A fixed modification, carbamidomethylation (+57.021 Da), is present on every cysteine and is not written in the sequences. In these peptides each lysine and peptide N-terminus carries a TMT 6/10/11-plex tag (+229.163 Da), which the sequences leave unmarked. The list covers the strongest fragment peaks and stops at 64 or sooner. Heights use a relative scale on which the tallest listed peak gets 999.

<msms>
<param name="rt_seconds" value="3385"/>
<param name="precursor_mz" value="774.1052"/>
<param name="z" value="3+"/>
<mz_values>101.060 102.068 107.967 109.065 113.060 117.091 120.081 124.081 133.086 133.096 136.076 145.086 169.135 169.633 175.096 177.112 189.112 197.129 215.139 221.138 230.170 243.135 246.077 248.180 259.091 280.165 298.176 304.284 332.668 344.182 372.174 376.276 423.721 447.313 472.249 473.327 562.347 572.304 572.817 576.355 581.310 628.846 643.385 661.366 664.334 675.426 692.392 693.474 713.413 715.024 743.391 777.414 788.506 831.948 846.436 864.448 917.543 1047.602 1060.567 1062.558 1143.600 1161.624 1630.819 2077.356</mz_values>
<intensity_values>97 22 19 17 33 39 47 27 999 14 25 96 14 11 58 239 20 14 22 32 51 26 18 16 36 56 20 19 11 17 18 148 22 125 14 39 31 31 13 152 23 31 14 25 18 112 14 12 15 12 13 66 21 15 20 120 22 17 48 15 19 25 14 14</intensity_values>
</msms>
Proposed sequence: M(+15.99)TWISPVTLEELVEAK
ID confidence: 0.99
Modified residues: oxidation on M1; Calculated mass: 2319.2802 Da; Bond coverage: 11 of 15; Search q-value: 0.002; From protein: Aldehyde oxidase 1 (Aox1, Q9Z0U5); Position in protein: 240-255
Assignments:
- 376.276: y1
- 447.313: y2
- 576.355: y3
- 675.426: y4
- 788.506: y5
- 917.543: y6
- 664.334: b3
- 777.414: b4
- 864.448: b5
- 1060.567: b7
- 1161.624: b8
- 280.165: y3-NH3++
- 713.413: b4-CH4SO
- 846.436: b5-H2O
- 1143.600: b8-H2O
- 298.176: internal-ISP
- 344.182: internal-TLE
- 372.174: internal-LEE
- 230.170: intact tag

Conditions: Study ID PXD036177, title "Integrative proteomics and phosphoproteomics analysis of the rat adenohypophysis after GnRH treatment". organism=Rattus norvegicus. Recorded for this sample: material: adenohypophysis; multiplexed conditions: negative control and GnRH (gonadorelin) treated. Protease used: trypsin. Spectra from Q Exactive HF, fragmentation method HCD.